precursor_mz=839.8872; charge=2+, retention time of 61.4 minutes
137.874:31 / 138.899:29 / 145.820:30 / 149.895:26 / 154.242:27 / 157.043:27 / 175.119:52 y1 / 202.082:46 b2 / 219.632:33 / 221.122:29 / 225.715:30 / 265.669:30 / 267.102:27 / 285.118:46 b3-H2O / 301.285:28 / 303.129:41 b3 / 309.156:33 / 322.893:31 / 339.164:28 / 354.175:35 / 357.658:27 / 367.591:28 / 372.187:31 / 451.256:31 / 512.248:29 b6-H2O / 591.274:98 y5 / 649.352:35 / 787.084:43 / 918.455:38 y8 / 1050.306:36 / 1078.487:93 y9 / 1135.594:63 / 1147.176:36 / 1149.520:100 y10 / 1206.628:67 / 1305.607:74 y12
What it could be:
1. SNTAGVAC[+57.0215]DLVTGEER, very strong, 99%
Formula: C66H111N21O28S
Monoisotopic mass: 1677.7628 Da
Explained intensity: 42%
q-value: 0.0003
Neutral mass: 1677.760 Da
Order not shown by the fragments: S1-N2, G5-V6, D9-V11, T12-E15

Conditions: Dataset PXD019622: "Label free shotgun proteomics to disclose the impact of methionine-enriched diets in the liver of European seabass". The origin of the sample is Dicentrarchus labrax. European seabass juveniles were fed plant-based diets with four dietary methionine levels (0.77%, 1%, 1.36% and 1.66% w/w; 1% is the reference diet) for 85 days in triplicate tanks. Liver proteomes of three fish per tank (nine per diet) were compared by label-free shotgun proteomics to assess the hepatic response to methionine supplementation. Sample details: material: liver; time: 85 days of feeding. Cleavage enzyme: trypsin. Spectra from Q Exactive.